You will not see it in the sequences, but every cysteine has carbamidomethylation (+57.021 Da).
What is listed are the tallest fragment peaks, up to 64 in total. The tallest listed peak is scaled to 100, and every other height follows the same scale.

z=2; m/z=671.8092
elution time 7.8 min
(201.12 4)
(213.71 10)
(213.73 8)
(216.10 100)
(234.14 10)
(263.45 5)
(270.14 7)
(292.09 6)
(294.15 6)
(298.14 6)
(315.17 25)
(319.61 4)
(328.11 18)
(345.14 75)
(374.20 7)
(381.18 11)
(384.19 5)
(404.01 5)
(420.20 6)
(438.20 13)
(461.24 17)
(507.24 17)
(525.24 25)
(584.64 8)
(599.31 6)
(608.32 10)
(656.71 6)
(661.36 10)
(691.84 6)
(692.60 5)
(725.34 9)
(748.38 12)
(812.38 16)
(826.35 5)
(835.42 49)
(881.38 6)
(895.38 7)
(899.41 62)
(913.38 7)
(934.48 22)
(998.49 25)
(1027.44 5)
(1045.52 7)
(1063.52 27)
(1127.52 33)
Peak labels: b2 = 216.10 | y2 = 294.15 | b3-NH3 = 328.11 | b3 = 345.14 | y4-CH4SO = 374.20 | y3 = 381.18 | y4 = 438.20 | y5-CH4SO = 461.24 | y5 = 525.24 | y6-CH4SO = 661.36 | y6 = 725.34 | y7 = 812.38 | y8-CH4SO = 835.42 | y8 = 899.41 | y9-CH4SO = 934.48 | y9 = 998.49 | y10-CH4SO = 1063.52 | y10 = 1127.52
Rank 1: SQEVSSK(lac)SGSM(ox)K (prob. 90%)
Modified residues: lactylation on K7 and oxidation on M11
Theoretical neutral mass: 1341.6082 Da
Explained intensity: 72%
Cleavages seen: 9 of 11
From protein: Cyclin-dependent kinase 12 (CDK12, Q9NYV4)
Organism: Homo sapiens
Neutral mass: 1341.604 Da
Residues the ladder does not order: S1-Q2, M11-K12

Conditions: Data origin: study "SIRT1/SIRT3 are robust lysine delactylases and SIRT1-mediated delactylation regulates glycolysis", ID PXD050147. The sample material stems from Homo sapiens. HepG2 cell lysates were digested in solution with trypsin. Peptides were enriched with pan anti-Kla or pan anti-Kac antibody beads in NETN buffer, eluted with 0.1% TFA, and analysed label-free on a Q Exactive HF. Recorded for this sample: strain: HepG2; material: cells; health: hepatoblastoma; genotype: wild type; extract: lysine lactylation peptide enrichment (pan anti-Kla). Enzyme used for proteolysis: trypsin. Instrument: Q Exactive HF (fragmentation by HCD).